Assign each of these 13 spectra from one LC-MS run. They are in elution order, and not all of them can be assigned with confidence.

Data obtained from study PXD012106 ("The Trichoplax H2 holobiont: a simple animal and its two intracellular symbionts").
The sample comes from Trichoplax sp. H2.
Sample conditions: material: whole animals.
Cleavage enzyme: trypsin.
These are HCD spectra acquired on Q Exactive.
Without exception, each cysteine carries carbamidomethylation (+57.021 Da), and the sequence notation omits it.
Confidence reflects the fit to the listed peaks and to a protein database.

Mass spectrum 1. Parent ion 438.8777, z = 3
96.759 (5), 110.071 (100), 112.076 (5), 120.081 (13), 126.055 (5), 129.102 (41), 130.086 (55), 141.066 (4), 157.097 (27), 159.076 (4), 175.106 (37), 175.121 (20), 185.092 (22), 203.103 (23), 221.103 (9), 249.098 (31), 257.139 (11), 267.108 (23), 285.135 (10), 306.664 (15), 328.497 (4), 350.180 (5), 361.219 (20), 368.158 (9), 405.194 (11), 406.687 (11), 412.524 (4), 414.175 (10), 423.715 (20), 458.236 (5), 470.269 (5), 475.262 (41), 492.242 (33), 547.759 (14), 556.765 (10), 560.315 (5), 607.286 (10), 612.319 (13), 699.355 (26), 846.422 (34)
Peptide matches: {"TTEHFSHNSVR": "near certain, 99%"}
Precursor error: +0.0 ppm
Share of listed intensity explained: 76%
From protein: Serine/threonine-protein phosphatase (TRIADDRAFT_24726, B3RW45)
Assignments:
immonium H	110.07
y4	475.26
a2	175.11
y7	846.42
y8++	492.24
EH-H2O internal	249.10
y6	699.36
b2	203.10
EH internal	267.11
b2-H2O	185.09
y3	361.22
y7++	423.72
y1	175.12
y5++	306.66
y9-H2O++	547.76
immonium F	120.08
y5	612.32
y10+++	405.19
HF-CO internal	257.14
y9++	556.77
EHF internal	414.18
y10++	607.29
HF internal	285.14
TEH internal	368.16
y6++	350.18
y4-NH3	458.24
y8+++	328.50

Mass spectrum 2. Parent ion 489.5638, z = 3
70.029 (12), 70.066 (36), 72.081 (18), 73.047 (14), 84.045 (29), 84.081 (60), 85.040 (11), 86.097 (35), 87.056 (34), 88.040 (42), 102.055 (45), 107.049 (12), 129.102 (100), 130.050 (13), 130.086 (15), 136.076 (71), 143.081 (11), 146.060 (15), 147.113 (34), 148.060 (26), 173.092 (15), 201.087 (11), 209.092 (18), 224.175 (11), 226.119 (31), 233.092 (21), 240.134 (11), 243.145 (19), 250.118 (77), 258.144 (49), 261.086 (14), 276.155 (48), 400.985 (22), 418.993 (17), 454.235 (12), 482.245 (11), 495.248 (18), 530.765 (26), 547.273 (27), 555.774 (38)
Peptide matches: {"NYEAAENKGVDEK": "very likely, 90%"}
Precursor error: +0.7 ppm
Share of listed intensity explained: 63%
From protein: 4-coumarate--CoA ligase (TRIADDRAFT_37979, B3S1W0)
Assignments:
y1-H2O	129.10
a2	250.12
immonium Y	136.08
immonium K-NH3	84.08
y2-H2O	258.14
y2	276.16
immonium E	102.06
immonium D	88.04
a1	87.06
y1	147.11
immonium E-H2O	84.05
y5	547.27
y10++	530.77
y9++	495.25
immonium V	72.08
y1-NH3	130.09
b2-NH3	261.09

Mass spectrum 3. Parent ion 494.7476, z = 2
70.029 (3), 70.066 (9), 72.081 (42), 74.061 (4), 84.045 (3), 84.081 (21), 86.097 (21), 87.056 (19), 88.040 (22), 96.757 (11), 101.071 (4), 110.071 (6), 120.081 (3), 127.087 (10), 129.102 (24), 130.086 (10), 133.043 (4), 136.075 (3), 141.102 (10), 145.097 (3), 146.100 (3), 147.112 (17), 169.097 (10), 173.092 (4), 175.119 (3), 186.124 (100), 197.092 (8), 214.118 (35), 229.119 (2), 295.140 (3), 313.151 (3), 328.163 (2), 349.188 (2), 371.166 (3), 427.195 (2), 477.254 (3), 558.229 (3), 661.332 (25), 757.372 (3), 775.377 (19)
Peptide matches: {"NVNPSQMAK": "near certain, 99%"}
Precursor error: -0.1 ppm
Share of listed intensity explained: 74%
From protein: Signal recognition particle 54 kDa protein (TRIADDRAFT_36767, B3SCA1)
Assignments:
a2	186.12
immonium V	72.08
b2	214.12
y6	661.33
y1-H2O	129.10
immonium K-NH3	84.08
a1	87.06
y7	775.38
y1	147.11
y1-NH3	130.09
immonium P	70.07
b2-NH3	197.09
immonium Q	101.07
PSQ internal	313.15
immonium Q-NH3	84.05
PSQ-H2O internal	295.14
y7-H2O	757.37
y4	477.25
NPSQ internal	427.20
b3	328.16
y3	349.19

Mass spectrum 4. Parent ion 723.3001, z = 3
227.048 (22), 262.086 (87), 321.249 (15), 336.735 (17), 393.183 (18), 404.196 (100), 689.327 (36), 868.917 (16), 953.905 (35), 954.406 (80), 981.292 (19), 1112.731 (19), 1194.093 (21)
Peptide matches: {"TCPTGHYCTQGTDSPTPCK": "toss-up, 60%"}
Assignments:
y3	404.20
b2	262.09
y6	689.33
y17++	953.91

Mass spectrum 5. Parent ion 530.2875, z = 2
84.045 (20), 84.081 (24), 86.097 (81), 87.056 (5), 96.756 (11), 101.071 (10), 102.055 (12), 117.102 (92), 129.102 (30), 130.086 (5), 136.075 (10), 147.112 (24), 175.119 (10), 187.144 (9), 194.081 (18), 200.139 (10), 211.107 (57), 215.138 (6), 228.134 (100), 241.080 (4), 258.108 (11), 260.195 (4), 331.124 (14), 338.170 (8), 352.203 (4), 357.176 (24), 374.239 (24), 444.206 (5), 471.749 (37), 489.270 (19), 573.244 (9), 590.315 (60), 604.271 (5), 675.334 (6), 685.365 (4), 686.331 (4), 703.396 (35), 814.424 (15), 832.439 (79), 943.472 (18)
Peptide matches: {"VQEITDNIK": "near certain, 99%"}
Precursor error: -0.3 ppm
Share of listed intensity explained: 81%
From protein: Uncharacterized protein (TRIADDRAFT_60038, B3S747)
Assignments:
b2	228.13
immonium L/I	86.10
y7	832.44
y5	590.32
b2-NH3	211.11
y8-H2O++	471.75
y6	703.40
y1-H2O	129.10
immonium K-NH3	84.08
b3	357.18
y3	374.24
y1	147.11
immonium E-H2O	84.05
y4	489.27
y8-NH3	943.47
y7-H2O	814.42
TDN internal	331.12
immonium E	102.06
QE internal	258.11
immonium Q	101.07
a2	200.14
IT-CO internal	187.14
IT internal	215.14
immonium N	87.06
y1-NH3	130.09
ITDN internal	444.21
y6++	352.20
b6	686.33
y2	260.20

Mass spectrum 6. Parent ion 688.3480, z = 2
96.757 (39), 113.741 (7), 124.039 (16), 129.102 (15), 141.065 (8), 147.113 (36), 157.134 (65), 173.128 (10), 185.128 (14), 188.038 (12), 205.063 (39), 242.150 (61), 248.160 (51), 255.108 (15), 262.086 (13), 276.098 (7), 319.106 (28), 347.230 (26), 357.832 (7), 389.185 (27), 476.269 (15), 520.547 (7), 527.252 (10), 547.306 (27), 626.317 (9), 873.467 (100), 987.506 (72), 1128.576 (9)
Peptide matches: {"ALGM(ox)NPTQAEVTK": "near certain, 99%"}
Precursor error: +0.1 ppm
Share of listed intensity explained: 80%
From protein: EF-hand domain-containing protein (TRIADDRAFT_60842, B3S9B3)
Assignments:
y8	873.47
y9	987.51
a2	157.13
b3	242.15
y2	248.16
GM(ox) internal	205.06
y1	147.11
GM(ox)N internal	319.11
b4	389.19
y5	547.31
y3	347.23
y4	476.27
y1-H2O	129.10
b2	185.13
M(ox)N internal	262.09
PTQAEV internal	626.32

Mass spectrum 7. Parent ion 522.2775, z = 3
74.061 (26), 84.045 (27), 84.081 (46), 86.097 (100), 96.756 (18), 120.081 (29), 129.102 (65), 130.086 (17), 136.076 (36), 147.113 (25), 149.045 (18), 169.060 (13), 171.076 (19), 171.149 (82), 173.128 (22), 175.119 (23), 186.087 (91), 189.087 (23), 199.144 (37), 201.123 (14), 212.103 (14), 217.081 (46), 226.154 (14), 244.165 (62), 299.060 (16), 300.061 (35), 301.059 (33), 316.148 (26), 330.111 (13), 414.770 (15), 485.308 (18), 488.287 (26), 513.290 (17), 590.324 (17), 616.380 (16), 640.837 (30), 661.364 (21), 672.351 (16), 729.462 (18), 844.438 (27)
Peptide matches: {"ANVPNTGHLAGALSSR": "very likely, 90%"}
Precursor error: -0.7 ppm
Share of listed intensity explained: 27%
Assignments:
immonium L/I	86.10
b2	186.09
y13++	640.84
immonium T	74.06
y1	175.12
y7	661.36
y6	590.32
b2-NH3	169.06

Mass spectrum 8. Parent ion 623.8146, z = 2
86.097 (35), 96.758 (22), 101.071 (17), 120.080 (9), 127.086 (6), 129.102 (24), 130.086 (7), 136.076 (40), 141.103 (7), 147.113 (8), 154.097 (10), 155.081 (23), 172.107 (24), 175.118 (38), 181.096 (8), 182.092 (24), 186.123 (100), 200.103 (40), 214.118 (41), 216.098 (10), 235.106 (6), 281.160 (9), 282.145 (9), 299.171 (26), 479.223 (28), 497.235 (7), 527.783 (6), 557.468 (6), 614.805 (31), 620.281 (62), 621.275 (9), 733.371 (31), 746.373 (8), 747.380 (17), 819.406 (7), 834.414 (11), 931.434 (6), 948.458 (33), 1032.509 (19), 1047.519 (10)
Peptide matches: {"QAVNTIGLCDR": "near certain, 99%"}
Precursor error: +0.9 ppm
Share of listed intensity explained: 68%
From protein: Steroid dehydrogenase (TRIADDRAFT_26050, B3RWI0)
Assignments:
VN-CO internal	186.12
y5	620.28
VN internal	214.12
b2	200.10
y1	175.12
immonium L/I	86.10
y8	948.46
y6	733.37
precursor-H2O++	614.81
b3	299.17
b2-H2O	182.09
a2	172.11
a1	101.07
y7	834.41
y9	1047.52
NT internal	216.10
b3-NH3	282.15
b3-H2O	281.16
b5-NH3	497.24
y8-NH3	931.43

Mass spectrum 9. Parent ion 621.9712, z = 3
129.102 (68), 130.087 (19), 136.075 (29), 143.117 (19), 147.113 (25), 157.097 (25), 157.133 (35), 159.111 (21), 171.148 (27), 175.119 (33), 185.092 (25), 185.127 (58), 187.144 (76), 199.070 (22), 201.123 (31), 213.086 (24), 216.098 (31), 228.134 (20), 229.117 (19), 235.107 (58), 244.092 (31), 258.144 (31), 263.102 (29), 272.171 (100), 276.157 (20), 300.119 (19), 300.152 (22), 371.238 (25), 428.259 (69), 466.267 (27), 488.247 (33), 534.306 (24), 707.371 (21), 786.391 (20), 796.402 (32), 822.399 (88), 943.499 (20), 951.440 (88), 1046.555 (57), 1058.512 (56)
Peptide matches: {"LALADAGDSVEDANFVEK": "very likely, 90%"}
Precursor error: +1.1 ppm
Share of listed intensity explained: 36%
From protein: leucine--tRNA ligase (TRIADDRAFT_61696, B3SBQ2)
Assignments:
y7	822.40
y8	951.44
y1-H2O	129.10
b2	185.13
a2	157.13
DAG internal	244.09
y2-H2O	258.14
b5-H2O	466.27
y1	147.11
LAD internal	300.15
y6	707.37
y2	276.16
y1-NH3	130.09

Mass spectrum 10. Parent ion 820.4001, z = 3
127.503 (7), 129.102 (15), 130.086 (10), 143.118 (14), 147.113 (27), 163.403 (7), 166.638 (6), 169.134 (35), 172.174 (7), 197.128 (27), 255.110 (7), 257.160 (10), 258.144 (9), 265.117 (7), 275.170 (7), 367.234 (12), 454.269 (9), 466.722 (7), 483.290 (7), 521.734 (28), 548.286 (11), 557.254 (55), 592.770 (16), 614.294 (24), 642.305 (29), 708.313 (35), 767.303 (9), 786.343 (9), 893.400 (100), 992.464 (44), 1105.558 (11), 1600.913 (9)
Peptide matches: {"GIPVSGCLGDQQAALVGQCCLQK": "very likely, 90%"}
Precursor error: +0.7 ppm
Share of listed intensity explained: 66%
From protein: Probable glycerol kinase (TRIADDRAFT_20207, B3RIG4)
Assignments:
y7	893.40
y8	992.46
PV-CO internal	169.13
y5	708.31
y1	147.11
PV internal	197.13
PVSGCL internal	614.29
y1-H2O	129.10
a2	143.12
b4	367.23
y9	1105.56
y4	548.29
y1-NH3	130.09
y2-H2O	257.16
y2-NH3	258.14
b5	454.27
y2	275.17

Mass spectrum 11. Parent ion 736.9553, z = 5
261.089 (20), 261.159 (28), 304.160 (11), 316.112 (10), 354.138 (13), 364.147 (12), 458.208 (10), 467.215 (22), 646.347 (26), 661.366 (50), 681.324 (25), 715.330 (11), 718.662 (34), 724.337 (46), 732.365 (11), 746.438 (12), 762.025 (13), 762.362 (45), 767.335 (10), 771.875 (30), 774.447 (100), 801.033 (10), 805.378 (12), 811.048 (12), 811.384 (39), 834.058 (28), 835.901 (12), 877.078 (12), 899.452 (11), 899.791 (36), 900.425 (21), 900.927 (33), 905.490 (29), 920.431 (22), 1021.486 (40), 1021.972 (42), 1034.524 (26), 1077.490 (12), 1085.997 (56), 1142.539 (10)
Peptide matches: {"IRDYLIMESEFIENQEQLRPQDEKNEEER": "near certain, 99%"}
Precursor error: -0.6 ppm
Share of listed intensity explained: 67%
From protein: 26S proteasome regulatory chain 4 (TRIADDRAFT_36673, B3SAJ1)
Assignments:
b6	774.45
y17++	1086.00
b5	661.37
y17+++	724.34
y16++	1021.49
b13-H2O++	811.38
y14++ isotope	900.93
y12++	771.88
b7	905.49
FI internal	261.16
b8	1034.52
y16+++	681.32
y7++	467.22
y14++	900.43
ME internal	261.09
y18+++	762.03
y19+++	811.05
y13++	835.90
SEF internal	364.15
y17-NH3++	1077.49
y2	304.16
y11++	715.33
y7-H2O++	458.21
y18++	1142.54

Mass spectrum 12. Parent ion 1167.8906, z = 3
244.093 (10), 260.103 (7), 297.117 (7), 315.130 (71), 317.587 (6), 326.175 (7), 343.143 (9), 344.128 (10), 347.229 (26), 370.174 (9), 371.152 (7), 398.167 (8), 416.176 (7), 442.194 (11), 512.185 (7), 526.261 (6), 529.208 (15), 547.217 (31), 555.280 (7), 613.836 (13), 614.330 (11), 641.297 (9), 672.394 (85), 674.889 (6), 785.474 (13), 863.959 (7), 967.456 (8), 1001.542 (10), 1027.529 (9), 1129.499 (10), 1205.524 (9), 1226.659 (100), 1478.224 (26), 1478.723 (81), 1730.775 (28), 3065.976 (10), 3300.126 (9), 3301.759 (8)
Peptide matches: {"ADQMTPEIWDYIFHDNAEVPQTDIPLDSLK": "toss-up, 60%"}
Assignments:
y11	1226.66
y6	672.39
y25++ isotope	1478.72
b3	315.13
b5	547.22
b14-NH3	1730.78
y25++	1478.22
y3	347.23
b5-H2O	529.21
y11++	613.84
y7	785.47
PQTD internal	442.19
b19-H2O++	1129.50
DQ internal	244.09
y9	1001.54
PEIWD internal	641.30
b3-H2O	297.12
PQTDI internal	555.28

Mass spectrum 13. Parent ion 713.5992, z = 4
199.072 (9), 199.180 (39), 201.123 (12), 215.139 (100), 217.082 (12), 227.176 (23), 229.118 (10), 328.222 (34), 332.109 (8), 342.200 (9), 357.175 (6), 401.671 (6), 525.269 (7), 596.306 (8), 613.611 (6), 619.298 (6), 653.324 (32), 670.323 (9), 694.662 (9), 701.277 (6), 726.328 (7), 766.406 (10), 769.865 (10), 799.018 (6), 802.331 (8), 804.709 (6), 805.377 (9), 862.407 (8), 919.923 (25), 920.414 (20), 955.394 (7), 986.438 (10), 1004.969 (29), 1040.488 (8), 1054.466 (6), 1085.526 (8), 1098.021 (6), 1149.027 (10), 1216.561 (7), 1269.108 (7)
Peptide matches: {"TLLLDTDAGIDDAHALMVALTHDNCR": "very likely, 90%"}
Precursor error: +1.3 ppm
Share of listed intensity explained: 70%
Assignments:
b2	215.14
LL-CO internal	199.18
b3	328.22
y18++	1004.97
y16++	919.92
LL internal	227.18
LD-CO internal	201.12
DT internal	217.08
y8	986.44
LD internal	229.12
y18+++	670.32
DT-H2O internal	199.07
y19++	1040.49
y15++	862.41
DTD internal	332.11
y9	1085.53
y6	802.33
y10	1216.56
y5	701.28
y20++	1098.02
y16+++	613.61
y6++	401.67
DAGI internal	357.18